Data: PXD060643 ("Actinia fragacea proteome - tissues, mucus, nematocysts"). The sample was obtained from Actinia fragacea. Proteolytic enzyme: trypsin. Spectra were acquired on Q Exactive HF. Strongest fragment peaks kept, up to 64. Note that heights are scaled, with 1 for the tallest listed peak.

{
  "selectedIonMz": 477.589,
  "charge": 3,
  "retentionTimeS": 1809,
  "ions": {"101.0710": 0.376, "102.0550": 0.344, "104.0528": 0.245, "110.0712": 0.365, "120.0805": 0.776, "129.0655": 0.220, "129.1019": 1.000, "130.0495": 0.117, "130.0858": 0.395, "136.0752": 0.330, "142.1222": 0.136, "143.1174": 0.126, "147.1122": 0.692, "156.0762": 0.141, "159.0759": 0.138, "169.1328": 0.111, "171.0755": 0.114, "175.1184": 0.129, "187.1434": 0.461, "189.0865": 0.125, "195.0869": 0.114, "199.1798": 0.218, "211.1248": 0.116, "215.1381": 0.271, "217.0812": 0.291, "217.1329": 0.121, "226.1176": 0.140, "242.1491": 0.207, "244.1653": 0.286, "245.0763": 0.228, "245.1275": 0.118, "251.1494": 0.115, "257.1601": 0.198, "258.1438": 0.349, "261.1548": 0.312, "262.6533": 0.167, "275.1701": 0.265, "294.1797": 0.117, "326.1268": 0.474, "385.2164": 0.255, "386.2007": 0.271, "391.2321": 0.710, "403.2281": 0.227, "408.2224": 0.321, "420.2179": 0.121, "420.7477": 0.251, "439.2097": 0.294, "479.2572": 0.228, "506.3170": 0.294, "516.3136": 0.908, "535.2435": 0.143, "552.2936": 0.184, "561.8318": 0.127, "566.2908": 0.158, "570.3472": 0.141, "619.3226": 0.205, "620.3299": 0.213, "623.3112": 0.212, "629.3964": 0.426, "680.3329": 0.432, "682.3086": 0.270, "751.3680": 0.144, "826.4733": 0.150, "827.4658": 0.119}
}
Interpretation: LTDEQNTLLQQK
ID confidence: very high
Formula: C60H103N17O23
Intensity explained: 39%
From protein: GRIP and coiled-coil domain-containing protein 2-like (LOC116301995, A0A6P8IJG5)
Location: 515-526
Measured neutral mass: 1429.745 Da
Residues the ladder does not order: L1-T2, D3-T7
Fragment matches: 147.1122 is y1; 275.1701 is y2; 403.2281 is y3; 516.3136 is y4; 629.3964 is y5; 215.1381 is b2; 129.1019 is y1-H2O; 130.0858 is y1-NH3; 257.1601 is y2-H2O; 258.1438 is y2-NH3; 385.2164 is y3-H2O; 386.2007 is y3-NH3; 826.4733 is y7-H2O; 827.4658 is y7-NH3; 187.1434 is a2; 101.0710 is imm(Q); 102.0550 is imm(E)